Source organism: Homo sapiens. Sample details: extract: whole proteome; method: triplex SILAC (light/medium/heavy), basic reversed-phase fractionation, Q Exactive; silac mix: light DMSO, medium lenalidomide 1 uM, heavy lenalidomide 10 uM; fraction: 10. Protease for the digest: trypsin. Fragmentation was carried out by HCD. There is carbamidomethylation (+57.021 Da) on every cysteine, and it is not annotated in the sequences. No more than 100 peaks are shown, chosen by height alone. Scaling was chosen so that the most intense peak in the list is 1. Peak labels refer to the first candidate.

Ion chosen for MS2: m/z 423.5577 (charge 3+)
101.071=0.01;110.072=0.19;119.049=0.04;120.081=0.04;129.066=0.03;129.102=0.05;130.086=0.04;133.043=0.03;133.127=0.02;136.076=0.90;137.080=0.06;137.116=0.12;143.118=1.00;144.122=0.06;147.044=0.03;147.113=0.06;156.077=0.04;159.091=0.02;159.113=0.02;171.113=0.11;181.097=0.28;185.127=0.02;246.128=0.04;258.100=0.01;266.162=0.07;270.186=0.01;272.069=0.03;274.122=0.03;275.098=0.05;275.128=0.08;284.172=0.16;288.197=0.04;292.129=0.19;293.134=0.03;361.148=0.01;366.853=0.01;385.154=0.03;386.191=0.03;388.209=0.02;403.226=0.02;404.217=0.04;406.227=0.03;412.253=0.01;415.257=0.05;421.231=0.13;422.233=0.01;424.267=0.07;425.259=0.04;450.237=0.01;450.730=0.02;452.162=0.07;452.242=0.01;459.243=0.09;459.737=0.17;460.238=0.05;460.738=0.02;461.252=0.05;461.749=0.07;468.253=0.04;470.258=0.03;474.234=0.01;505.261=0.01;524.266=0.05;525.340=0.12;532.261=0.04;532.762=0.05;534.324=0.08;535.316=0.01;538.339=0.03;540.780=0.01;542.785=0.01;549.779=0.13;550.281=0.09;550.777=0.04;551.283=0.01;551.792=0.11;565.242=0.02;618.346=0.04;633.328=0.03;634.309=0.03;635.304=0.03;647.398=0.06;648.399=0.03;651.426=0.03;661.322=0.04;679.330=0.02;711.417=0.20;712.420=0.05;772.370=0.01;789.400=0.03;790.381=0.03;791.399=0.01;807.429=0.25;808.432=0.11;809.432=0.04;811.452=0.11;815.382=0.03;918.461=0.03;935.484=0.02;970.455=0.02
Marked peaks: 147.11 y1; 284.17 y2; 421.23 y3; 647.40 y5; 807.43 y6; 404.22 y6^2; 935.48 y7; 468.25 y7^2; 549.78 y8^2; 366.85 y8^3; 171.11 b2; 129.10 y1-H2O; 130.09 y1-NH3; 266.16 y2-H2O; 918.46 y7-NH3; 459.74 y7-NH3^2; 143.12 a2; 246.13 CI-CO internal; 274.12 CI internal; 275.13 HH internal; 292.13 YQ internal; 388.21 IHH internal; 452.16 YQC internal; 524.27 CIIH internal; 565.24 LYQC internal; 101.07 imm. Q; 110.07 imm. H; 133.04 imm. C(cam); 136.08 imm. Y; 137.08 imm. Y isotope; 144.12 a2 isotope; 293.13 YQ internal isotope; 422.23 y3 isotope; 460.24 y7-NH3^2 isotope; 460.74 y7-NH3^2 2nd isotope; 550.28 y8^2 isotope; 550.78 y8^2 2nd isotope; 551.28 y8^2 3rd isotope; 648.40 y5 isotope; 808.43 y6 isotope; 809.43 y6 2nd isotope
Proposed sequence: GLYQCIIHHK (prob. 0.99)
Formula: C57H89N17O14S
Calculated monoisotopic mass: 1267.6496 Da
Precursor error: +1.3 ppm
Explained intensity: 64%
Protein: T-lymphocyte activation antigen CD86 (CD86, P42081)
Location: 106-115
Organism: Homo sapiens
Observed mass: 1267.651 Da
Order not shown by the fragments: G1-L2